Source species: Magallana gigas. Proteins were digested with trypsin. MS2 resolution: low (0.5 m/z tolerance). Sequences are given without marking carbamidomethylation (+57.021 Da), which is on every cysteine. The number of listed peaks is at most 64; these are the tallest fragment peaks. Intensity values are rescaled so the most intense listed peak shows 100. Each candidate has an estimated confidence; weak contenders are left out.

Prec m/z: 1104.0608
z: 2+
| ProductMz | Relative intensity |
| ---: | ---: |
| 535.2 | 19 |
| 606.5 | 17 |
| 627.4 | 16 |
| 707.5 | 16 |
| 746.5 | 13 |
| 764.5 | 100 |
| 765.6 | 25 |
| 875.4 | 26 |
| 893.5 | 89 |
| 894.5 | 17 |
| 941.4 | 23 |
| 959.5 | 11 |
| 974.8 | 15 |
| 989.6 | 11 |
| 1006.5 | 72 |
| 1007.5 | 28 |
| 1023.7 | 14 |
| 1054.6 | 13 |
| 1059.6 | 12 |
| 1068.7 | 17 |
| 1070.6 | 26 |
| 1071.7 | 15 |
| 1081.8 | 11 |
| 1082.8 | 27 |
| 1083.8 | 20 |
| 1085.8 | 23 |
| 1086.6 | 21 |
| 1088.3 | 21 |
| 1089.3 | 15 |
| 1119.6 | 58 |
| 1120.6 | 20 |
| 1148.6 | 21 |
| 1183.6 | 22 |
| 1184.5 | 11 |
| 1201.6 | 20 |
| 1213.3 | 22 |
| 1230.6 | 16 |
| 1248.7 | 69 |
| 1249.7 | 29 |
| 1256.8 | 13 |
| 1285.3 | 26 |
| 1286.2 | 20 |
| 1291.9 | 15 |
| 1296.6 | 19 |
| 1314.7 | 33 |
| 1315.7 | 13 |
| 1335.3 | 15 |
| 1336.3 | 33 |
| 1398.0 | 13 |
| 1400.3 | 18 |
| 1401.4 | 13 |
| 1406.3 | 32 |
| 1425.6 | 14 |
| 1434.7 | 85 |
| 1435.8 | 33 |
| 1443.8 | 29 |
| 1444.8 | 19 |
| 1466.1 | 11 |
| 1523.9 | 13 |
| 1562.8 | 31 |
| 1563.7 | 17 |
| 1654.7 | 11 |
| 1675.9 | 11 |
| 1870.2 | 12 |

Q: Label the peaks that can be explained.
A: y5 = 535.2; y6 = 606.5; b6-H2O = 627.4; y7 = 707.5; y8-H2O = 746.5; y8 = 764.5; y8 isotope = 765.6; y9-H2O = 875.4; y9 = 893.5; y9 isotope = 894.5; b8-H2O = 941.4; b8 = 959.5; y10 = 1006.5; y10 isotope = 1007.5; y11 = 1119.6; y11 isotope = 1120.6; b10-H2O = 1183.6; b10 = 1201.6; y12 = 1248.7; y12 isotope = 1249.7; b11-H2O = 1296.6; b11 = 1314.7; b11 isotope = 1315.7; y13 = 1434.7; y13 isotope = 1435.8; b12 = 1443.8; b12 isotope = 1444.8; y14 = 1562.8; y14 isotope = 1563.7; b15-H2O = 1654.7; y15 = 1675.9

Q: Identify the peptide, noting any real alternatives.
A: ESLSDLQWELLEGTATLSSK, 99%